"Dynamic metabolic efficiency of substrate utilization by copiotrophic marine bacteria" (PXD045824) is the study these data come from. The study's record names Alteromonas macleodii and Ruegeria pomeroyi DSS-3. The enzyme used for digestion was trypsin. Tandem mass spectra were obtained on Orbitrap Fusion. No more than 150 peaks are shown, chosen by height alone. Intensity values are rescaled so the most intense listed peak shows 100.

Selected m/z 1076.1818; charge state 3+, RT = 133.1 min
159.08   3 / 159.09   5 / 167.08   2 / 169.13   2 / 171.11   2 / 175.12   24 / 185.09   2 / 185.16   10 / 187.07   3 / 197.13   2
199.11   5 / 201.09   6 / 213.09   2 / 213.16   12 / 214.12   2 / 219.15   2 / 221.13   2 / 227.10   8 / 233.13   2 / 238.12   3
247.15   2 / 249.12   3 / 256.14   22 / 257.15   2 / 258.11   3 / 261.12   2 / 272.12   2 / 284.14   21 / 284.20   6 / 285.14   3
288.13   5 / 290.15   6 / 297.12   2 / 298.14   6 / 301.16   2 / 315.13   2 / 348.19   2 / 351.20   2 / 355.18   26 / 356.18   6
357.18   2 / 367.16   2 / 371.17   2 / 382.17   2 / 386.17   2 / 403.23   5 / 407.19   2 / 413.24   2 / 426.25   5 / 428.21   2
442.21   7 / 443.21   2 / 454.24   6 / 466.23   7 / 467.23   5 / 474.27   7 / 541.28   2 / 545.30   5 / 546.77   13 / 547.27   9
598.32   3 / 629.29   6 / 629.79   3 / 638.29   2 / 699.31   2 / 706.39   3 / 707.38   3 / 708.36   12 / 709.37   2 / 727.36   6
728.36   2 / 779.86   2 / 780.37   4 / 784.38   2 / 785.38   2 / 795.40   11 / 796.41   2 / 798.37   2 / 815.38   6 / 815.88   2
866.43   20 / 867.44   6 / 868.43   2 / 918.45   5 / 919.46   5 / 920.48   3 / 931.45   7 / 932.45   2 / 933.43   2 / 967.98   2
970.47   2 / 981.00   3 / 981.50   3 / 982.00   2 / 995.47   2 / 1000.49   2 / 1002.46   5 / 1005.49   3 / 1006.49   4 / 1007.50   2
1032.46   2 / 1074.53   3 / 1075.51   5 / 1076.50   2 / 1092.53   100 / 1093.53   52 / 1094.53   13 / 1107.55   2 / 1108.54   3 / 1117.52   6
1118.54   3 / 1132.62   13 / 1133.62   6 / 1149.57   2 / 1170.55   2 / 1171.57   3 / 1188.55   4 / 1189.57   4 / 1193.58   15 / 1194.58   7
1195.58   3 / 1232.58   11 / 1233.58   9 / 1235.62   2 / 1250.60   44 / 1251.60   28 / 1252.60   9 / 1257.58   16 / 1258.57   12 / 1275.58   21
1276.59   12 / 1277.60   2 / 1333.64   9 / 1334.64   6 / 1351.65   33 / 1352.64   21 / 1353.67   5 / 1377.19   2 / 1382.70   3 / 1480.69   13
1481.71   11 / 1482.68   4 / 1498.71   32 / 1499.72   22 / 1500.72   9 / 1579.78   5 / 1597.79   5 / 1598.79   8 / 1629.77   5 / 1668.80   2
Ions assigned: 175.12: y1, 290.15: y2, 403.23: y3, 474.27: y4, 545.30: y5, 708.36: y6, 795.40: y7, 866.43: y8, 995.47: y9, 1092.53: y10, 546.77: y10 2+, 1193.58: y11, 1250.60: y12, 1351.65: y13, 1498.71: y14, 1597.79: y15, 213.16: b2, 284.20: b3, 413.24: b4, 598.32: b7, 727.36: b8, 784.38: b9, 931.45: b10, 1117.52: b12, 1188.55: b13, 1275.58: b14, 1074.53: y10-H2O, 1232.58: y12-H2O, 1333.64: y13-H2O, 1579.78: y15-H2O, 967.98: y18-NH3 2+, 1170.55: b13-H2O, 1257.58: b14-H2O, 185.16: a2, 159.08: internal AS, 167.08: internal SP-H2O, 171.11: internal VA, 185.09: internal SP, 187.07: internal EG, 199.11: internal TP, 201.09: internal AE, 219.15: internal VF-CO, 221.13: internal FT-CO, 227.10: internal PE, 247.15: internal VF, 249.12: internal FT, 256.14: internal PW-CO, 258.11: internal AEG, 284.14: internal PW, 298.14: internal PEA, 315.13: internal AEGG, 348.19: internal VFT, 355.18: internal PWA, 357.18: internal VAEG, 371.17: internal SPW, 407.19: internal FTGT, 442.21: internal ASPW, 454.24: internal PWAV, 159.09: Imm-W, 257.15: internal PW-CO isotope, 285.14: internal PW isotope, 356.18: internal PWA isotope, 443.21: internal ASPW isotope, 547.27: y10 2+ isotope, 709.37: y6 isotope, 728.36: b8 isotope, 785.38: b9 isotope, 796.41: y7 isotope, 867.44: y8 isotope, 932.45: b10 isotope, 1093.53: y10 isotope, 1094.53: y10 2nd isotope, 1194.58: y11 isotope, 1195.58: y11 2nd isotope, 1233.58: y12-H2O isotope, 1251.60: y12 isotope, 1252.60: y12 2nd isotope, 1276.59: b14 isotope, 1277.60: b14 2nd isotope, 1334.64: y13-H2O isotope, 1352.64: y13 isotope, 1499.72: y14 isotope, 1500.72: y14 2nd isotope, 1598.79: y15 isotope
Hits:
  LVAEGGAEGFGEASPWAVFTGTPEASYAALDR | confident
Mods: none | Elemental formula: C145H212N36O48 | Monoisotopic mass: 3225.5255 Da | Precursor error: -0.6 ppm | Explained intensity: 78% | Source protein: Muconate cycloisomerase I (catB, Q5LM96) | Organism: Ruegeria pomeroyi | Neutral mass: 3225.524 Da